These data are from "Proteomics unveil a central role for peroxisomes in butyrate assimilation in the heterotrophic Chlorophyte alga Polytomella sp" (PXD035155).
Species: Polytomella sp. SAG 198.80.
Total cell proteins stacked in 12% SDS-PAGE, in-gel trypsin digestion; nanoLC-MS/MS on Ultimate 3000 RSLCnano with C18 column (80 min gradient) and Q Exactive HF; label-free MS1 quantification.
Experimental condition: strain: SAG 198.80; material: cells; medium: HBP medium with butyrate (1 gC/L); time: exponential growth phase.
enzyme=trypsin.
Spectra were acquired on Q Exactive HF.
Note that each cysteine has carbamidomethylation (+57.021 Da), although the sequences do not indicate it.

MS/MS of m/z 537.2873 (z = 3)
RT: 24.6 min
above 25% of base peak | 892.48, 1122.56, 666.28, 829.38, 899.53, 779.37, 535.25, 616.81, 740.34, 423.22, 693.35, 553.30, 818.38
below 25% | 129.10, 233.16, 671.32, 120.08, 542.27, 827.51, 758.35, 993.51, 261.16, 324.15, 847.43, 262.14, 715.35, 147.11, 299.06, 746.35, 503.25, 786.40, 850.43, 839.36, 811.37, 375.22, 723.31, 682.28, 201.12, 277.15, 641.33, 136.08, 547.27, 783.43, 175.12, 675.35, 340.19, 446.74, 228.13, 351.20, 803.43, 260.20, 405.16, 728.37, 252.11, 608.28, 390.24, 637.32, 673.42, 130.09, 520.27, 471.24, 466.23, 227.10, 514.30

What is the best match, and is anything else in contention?
FLVQETPELYKDK [99%]

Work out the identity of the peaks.
120.08 -> imm F; 129.10 -> y1-H2O; 130.09 -> y1-NH3; 136.08 -> imm Y; 147.11 -> y1; 233.16 -> a2; 261.16 -> b2; 262.14 -> y2; 277.15 -> y4 2+; 340.19 -> internal PEL; 390.24 -> y3; 446.74 -> y7 2+; 503.25 -> internal PELY; 520.27 -> internal LYKD; 553.30 -> y4; 616.81 -> y10-H2O 2+; 675.35 -> y11 2+; 892.48 -> y7; 993.51 -> y8; 1122.56 -> y9